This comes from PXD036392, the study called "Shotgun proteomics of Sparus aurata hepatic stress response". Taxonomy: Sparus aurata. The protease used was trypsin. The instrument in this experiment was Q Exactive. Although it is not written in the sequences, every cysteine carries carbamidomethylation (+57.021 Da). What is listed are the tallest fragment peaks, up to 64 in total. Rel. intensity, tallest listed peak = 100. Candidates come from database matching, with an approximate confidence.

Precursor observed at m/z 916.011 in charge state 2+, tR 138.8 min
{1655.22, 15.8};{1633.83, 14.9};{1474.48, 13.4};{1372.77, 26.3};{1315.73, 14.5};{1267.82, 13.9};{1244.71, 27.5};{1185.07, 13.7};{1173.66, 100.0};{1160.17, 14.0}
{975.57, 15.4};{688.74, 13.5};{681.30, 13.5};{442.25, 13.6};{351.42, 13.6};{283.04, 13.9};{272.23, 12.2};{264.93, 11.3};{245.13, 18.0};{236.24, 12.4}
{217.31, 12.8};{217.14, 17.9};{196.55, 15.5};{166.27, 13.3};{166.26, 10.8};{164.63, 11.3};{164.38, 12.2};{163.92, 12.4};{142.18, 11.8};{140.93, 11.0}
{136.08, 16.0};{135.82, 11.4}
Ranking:
1. MIITGAAPTSPSVLGFLR: strong
Modifications: none; Explained intensity: 40%; Cleavages seen: 6 of 17; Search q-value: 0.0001; Taxon: Sparus aurata; Observed mass: 1830.007 Da; Stretches of unproven order: M1-I2, I3-T4, P8-T9, S10-R18
Annotation:
| m/z | ion |
|---|---|
| 217.14 | a2 |
| 245.13 | b2 |
| 975.57 | y9 |
| 1173.66 | y11 |
| 1244.71 | y12 |
| 1315.73 | y13 |
| 1372.77 | y14 |